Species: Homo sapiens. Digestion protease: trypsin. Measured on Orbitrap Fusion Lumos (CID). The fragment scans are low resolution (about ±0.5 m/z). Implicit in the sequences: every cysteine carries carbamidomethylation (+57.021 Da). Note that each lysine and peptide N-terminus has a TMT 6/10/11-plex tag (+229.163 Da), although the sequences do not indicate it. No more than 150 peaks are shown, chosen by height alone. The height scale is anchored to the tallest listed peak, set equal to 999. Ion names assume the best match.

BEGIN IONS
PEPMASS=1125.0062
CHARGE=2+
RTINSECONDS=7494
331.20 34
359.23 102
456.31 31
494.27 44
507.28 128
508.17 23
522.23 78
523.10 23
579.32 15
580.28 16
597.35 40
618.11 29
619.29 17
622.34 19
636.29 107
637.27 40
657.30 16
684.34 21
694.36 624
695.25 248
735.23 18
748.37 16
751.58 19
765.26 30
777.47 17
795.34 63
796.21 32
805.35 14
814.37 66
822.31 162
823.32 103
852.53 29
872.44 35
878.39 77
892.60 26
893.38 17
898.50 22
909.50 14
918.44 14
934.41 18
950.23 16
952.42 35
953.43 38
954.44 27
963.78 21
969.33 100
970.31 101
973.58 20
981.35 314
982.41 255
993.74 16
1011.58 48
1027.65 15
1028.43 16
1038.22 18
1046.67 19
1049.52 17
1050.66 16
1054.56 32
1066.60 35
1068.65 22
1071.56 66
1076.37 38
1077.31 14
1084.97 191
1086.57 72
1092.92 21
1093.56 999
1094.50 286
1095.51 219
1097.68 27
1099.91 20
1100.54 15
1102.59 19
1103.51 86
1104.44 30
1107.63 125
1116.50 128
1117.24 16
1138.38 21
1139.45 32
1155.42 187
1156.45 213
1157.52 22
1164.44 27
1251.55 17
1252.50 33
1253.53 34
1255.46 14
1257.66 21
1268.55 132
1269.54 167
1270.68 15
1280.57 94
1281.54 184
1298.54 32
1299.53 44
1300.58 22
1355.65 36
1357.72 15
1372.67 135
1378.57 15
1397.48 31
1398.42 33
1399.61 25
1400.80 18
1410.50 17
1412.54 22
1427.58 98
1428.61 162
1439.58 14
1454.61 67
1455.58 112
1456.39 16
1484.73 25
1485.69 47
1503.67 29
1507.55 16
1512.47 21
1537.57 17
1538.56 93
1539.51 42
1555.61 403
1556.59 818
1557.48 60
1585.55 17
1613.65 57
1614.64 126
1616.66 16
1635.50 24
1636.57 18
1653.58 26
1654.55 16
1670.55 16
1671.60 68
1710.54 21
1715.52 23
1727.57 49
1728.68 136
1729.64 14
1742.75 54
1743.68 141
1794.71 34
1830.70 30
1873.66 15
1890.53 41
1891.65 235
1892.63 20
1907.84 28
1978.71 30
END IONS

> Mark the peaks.
507.28 (y4), 636.29 (y5 +E), 765.26 (y6 +E), 822.31 (y7 +G), 969.33 (y8 +F), 1155.42 (y9 +W), 1268.55 (y10 +I), 1397.48 (y11 +E), 1454.61 (y12 +G), 1555.61 (y13 +T), 1727.57 (y15 +GD), 359.23 (b1 +E), 522.23 (b2 +Y), 694.36 (b4 +GD), 795.34 (b5 +T), 852.53 (b6 +G), 981.35 (b7 +E), 1280.57 (b9 +IW), 1427.58 (b10 +F), 1484.73 (b11 +G), 1613.65 (b12 +E), 1742.75 (b13 +E), 952.42 (y8-NH3), 1138.38 (y9-NH3), 1538.56 (y13-NH3), 1653.58 (y14-NH3), 1076.37 (b8-H2O), 331.20 (a1), 494.27 (a2), 953.43 (a7), 1066.60 (a8), 508.17 (y4 isotope), 523.10 (b2 isotope), 637.27 (y5 isotope), 695.25 (b4 isotope), 796.21 (b5 isotope), 823.32 (y7 isotope), 1077.31 (b8-H2O isotope), 1398.42 (y11 isotope), 1539.51 (y13-NH3 isotope), 1654.55 (y14-NH3 isotope)

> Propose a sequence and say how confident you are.
* EYGDTGEIWFGEESMNR [99%]

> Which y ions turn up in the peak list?
y4, y5, y6, y7, y8, y9, y10, y11, y12, y13 and y15.